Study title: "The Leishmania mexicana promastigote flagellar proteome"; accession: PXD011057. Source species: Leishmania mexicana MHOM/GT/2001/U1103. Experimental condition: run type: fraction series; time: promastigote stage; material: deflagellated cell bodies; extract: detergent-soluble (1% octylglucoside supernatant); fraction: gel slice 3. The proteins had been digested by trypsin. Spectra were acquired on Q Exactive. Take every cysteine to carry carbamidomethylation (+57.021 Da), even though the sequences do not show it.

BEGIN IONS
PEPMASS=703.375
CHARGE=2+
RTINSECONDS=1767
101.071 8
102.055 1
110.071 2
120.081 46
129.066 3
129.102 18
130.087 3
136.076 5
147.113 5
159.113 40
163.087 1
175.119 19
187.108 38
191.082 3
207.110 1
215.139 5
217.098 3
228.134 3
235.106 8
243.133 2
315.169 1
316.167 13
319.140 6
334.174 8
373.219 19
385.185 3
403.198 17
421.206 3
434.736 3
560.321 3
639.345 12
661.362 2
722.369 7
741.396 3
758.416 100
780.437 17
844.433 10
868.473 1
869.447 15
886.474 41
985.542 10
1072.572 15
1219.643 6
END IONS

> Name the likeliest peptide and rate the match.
{"SVFSVQPTSVQAR": "99%"}

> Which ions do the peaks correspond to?
101.071,Q immonium
120.081,F immonium
159.113,a2
175.119,y1
187.108,b2
217.098,internal-FS-H2O
228.134,internal-VQ
235.106,internal-FS
315.169,internal-SVQ
316.167,b3-H2O
334.174,b3
403.198,b4-H2O
421.206,b4
434.736,y8-H2O++
560.321,y5
661.362,y6
741.396,y7-NH3
758.416,y7
869.447,y8-NH3
886.474,y8
985.542,y9
1072.572,y10
1219.643,y11

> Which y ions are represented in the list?
y1, y5, y6, y7, y8, y9, y10 and y11.

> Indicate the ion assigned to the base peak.
The identity of the m/z 758.416 peak is y7: the last 7 residues (PTSVQAR), charge 1+.

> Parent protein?
adenylate cyclase (LMXM_17_0191, E9AQY1), residues 727 to 739; the same sequence is also encoded elsewhere (other genes: 1).

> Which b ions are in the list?
b2, b3 and b4.